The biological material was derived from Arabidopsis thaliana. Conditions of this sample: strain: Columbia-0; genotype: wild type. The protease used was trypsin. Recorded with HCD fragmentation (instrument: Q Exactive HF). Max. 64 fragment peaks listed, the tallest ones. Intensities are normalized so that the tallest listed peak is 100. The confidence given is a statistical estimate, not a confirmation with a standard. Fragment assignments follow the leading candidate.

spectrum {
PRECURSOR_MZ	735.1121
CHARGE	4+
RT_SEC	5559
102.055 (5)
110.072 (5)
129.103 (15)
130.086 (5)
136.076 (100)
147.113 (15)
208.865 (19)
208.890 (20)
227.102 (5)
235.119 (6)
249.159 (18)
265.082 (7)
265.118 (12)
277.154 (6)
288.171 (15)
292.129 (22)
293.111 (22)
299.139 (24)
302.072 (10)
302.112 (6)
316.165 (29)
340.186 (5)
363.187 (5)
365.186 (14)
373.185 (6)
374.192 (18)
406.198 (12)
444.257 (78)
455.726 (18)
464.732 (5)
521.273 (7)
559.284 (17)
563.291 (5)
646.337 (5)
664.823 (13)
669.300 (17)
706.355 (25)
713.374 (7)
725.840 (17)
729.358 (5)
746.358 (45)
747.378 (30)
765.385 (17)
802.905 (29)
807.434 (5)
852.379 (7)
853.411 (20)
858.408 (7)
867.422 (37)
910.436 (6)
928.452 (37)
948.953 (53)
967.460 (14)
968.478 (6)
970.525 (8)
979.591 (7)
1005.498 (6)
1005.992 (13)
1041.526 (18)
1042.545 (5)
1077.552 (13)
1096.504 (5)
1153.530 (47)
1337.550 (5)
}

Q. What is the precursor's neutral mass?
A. M = (m/z − 1.00728) × 4 = 2936.419 Da.

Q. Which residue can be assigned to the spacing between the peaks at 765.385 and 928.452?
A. With a residue mass of 163.063, tyrosine (Y) matches the gap of 163.067.

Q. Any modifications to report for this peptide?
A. No modification to report.

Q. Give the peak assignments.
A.
147.113,y1 +K
363.187,y3 +SE
713.374,y7
970.525,y9 +TR
664.823,y12^2+ +NED
746.358,y13^2+ +Y
802.905,y14^2+ +L
867.422,y15^2+ +E
948.953,y16^2+ +Y
1005.498,y17^2+ +I
235.119,b2 +HP
563.291,b6
765.385,b8 +TT
928.452,b9 +Y
464.732,b9^2+
1041.526,b10 +I
521.273,b10^2+
129.103,y1-H2O
130.086,y1-NH3
858.408,y15-H2O^2+
646.337,b7-H2O
747.378,b8-H2O
374.192,b8-H2O^2+
910.436,b9-H2O
455.726,b9-H2O^2+
853.411,b15-H2O^2+
249.159,int(YI-CO)
265.118,int(TY)
277.154,int(YI)
293.111,int(YE)
373.185,int(DTR)
406.198,int(IYE)
102.055,immonium E
110.072,immonium H
136.076,immonium Y
1005.992,y17^2+ M+1

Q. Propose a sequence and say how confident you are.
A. HPGTAVTTYIYELYNEDTRPGPVSEK, probability 99%